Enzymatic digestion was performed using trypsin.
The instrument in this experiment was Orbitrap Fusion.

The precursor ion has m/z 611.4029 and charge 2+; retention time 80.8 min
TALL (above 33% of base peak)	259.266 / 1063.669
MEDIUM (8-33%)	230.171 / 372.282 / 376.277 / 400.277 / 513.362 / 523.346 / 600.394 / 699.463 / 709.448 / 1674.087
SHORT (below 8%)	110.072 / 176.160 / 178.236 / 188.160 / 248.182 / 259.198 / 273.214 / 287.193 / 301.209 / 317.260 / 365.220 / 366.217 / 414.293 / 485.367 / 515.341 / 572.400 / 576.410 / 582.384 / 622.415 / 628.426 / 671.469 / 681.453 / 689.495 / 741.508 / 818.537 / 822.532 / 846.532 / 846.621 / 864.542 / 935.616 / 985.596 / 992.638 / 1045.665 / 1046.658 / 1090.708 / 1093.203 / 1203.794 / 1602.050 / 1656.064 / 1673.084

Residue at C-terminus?
Residue: lysine (K).

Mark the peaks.
whole tag 230.171; a1 259.198; b1 287.193; a2 372.282; y1 376.277; b2 400.277; a3 485.367; b3 513.362; y2 523.346; a4 572.400; b4-H2O 582.384; b4 600.394; y3 622.415; a5 671.469; b5-H2O 681.453; b5 699.463; y4 709.448; a6 818.537; y5 822.532; b6 846.532; y6 935.616

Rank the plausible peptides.
(tmt)-GLLSVFK(tmt)
Match confidence: 99%
Not ruled out: none
Probably co-isolated: (tmt)-ALTILNELK(tmt)K(tmt) [z=3] - b2 414.293; b3 515.341; b4 628.426; b5 741.508; y3 846.621